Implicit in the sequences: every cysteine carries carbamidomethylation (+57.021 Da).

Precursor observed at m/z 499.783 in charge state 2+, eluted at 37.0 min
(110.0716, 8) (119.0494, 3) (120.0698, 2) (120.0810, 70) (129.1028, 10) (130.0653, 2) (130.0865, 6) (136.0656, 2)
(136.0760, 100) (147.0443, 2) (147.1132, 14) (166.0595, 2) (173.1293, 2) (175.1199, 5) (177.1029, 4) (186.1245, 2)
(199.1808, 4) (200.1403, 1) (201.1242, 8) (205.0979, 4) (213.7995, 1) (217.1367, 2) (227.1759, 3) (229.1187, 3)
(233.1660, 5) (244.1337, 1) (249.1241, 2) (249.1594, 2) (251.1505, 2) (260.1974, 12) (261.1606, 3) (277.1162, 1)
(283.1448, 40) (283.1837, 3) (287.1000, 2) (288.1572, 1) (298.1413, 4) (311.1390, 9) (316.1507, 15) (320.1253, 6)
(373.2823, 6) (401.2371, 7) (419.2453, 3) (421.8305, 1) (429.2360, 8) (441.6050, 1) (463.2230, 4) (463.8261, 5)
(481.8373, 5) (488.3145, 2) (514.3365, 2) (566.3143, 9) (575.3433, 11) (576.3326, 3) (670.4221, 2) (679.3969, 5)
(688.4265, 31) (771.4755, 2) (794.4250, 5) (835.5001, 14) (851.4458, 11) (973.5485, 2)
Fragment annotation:
y1: 147.1132
y2: 260.1974
y3: 373.2823
y4: 488.3145
y5: 575.3433
y6: 688.4265
y7: 835.5001
b2: 311.1390
y1-H2O: 129.1028
y1-NH3: 130.0865
y6-H2O: 670.4221
a2: 283.1448
int. LS-CO: 173.1293
int. IL-CO: 199.1808
int. LS: 201.1242
int. IL: 227.1759
int. DI: 229.1187
int. FL-CO: 233.1660
int. FL: 261.1606
int. LSD-H2O: 298.1413
int. LSD: 316.1507
int. LSDI: 429.2360
int. FLSD: 463.2230
imm. F: 120.0810
imm. Y: 136.0760
Candidates:
  YFLSDILK	high, 99%
Molecular formula: C49H75N9O13
Calculated monoisotopic mass: 997.5484 Da
Share of listed intensity explained: 75%
Order not fixed by the main ion series: none

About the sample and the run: Conditions of this sample: organism: Plasmodium falciparum; strain: NF54; extract: streptavidin pull-down of biotinylated proteins; method: nanoLC-MS/MS Orbitrap Exploris 480 DDA positive mode. Digestion: trypsin. Precursors were fragmented using HCD.